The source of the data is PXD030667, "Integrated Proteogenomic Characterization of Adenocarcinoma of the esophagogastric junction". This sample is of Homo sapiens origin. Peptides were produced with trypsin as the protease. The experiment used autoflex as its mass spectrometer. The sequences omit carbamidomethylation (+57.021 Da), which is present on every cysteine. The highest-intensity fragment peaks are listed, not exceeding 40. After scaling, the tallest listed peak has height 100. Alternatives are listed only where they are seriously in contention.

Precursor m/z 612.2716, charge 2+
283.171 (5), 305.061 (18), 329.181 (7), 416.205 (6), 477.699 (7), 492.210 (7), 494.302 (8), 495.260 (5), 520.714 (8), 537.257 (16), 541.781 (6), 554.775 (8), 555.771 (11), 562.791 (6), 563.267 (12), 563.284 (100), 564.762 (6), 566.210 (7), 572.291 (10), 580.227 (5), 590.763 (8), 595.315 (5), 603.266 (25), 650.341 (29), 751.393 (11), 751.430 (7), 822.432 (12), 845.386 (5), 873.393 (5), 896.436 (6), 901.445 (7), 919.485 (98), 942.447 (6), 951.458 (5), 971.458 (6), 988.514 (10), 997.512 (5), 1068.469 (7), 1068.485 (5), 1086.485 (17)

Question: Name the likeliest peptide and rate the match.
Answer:
1. HS[Phospho]PATISSSTR (99%)

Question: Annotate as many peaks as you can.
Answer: 563.284 -> p-H3PO4++ | 919.485 -> y(9) | 650.341 -> y(6) | 603.266 -> p-H2O++ | 305.061 -> b(2) | 1086.485 -> y(10) | 537.257 -> y(5) | 822.432 -> y(8) | 751.393 -> y(7) | 988.514 -> y(10)-H3PO4 | 1068.469 -> y(10)-H2O | 951.458 -> b(10)-H3PO4

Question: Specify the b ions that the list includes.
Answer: b2.

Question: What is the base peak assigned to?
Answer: Ion: p-H3PO4++. m/z: 563.284. Corresponds to the whole peptide after loss of phosphoric acid.

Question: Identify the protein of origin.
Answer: T-box transcription factor TBX3 (TBX3, O15119), residues 437 to 447.